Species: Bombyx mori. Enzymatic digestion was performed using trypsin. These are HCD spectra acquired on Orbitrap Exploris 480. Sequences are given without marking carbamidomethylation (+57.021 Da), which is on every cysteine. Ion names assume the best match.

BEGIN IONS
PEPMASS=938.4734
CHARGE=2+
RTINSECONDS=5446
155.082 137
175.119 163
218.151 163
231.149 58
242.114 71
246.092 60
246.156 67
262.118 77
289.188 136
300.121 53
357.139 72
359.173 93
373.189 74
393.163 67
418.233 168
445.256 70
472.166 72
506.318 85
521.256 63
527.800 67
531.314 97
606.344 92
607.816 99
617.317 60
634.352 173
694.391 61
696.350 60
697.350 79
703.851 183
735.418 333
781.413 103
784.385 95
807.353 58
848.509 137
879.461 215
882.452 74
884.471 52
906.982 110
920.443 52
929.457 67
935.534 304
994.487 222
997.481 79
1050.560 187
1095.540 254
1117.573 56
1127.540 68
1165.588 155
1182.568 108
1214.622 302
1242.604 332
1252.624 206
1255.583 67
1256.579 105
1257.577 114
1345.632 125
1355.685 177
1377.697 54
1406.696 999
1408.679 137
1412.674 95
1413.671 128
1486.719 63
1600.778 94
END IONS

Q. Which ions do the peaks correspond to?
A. y2 at 218.151; y3 at 289.188; int. NML at 359.173; b3-NH3 at 373.189; int. FNM at 393.163; y4 at 418.233; b4 at 521.256; y5 at 531.314; b5-NH3 at 617.317; b6 at 781.413; y8 at 879.461; b7 at 882.452; parent-H2O(2+) at 929.457; y9 at 994.487; b8 at 997.481; y10 at 1095.540; b10 at 1182.568; y11 at 1242.604; b11 at 1345.632; y12 at 1355.685; y13 at 1486.719; y14 at 1600.778

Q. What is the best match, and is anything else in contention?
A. KFNMLFTN[Deamidated]GQYIEAAK
Match probability: 99%

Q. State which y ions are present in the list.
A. y2, y3, y4, y5, y8, y9, y10, y11, y12, y13 and y14.

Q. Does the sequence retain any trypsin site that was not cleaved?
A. Total missed: 1 (after K1).

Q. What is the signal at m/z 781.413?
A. Assignment for m/z 781.413: b6, i.e. the first 6 residues (KFNMLF), charge 1+.